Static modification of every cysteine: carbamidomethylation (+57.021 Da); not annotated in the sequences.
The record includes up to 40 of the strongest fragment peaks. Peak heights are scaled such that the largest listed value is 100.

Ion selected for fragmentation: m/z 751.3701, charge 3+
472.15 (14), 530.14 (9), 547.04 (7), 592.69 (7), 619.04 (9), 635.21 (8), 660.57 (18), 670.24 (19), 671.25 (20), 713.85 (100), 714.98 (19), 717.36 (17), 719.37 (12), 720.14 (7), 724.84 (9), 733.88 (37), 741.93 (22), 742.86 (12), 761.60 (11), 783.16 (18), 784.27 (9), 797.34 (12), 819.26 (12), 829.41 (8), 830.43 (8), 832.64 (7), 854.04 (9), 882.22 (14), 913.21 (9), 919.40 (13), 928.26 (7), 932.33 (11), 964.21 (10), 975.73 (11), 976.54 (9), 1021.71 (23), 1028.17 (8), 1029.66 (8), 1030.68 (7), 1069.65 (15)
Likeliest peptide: LPDGYNAPQQVHITQGDDVGK [high, 90%]
Mods: none | Chemical formula: C97H150N28O34 | Error: +0.7 ppm | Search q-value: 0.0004 | Protein match: Purple acid phosphatase (KP509_05G097200, A0A8T2V159) | Location: 52-72 | Protein's organism: Ceratopteris richardii | Neutral mass: 2251.088 Da | Residues whose order the peaks leave open: G4-Y5, P8-V11, T14-D18, V19-K21
Fragment annotation:
- 819.26: y8
- 932.33: y9
- 1069.65: y10
- 761.60: y14++
- 797.34: y15++
- 854.04: y16++
- 964.21: y18++
- 1021.71: y19++
- 713.85: y20+++
- 592.69: b11++
- 717.36: b13++
- 975.73: b18++

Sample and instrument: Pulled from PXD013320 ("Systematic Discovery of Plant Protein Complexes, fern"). Organism(s): Ceratopteris richardii. Experimental condition: run type: fraction series; material: frond extract; extract: native extract, size exclusion chromatography. Digest: trypsin. Instrument = Orbitrap Fusion. Fragments were measured at unit resolution, so match them within 0.5 m/z.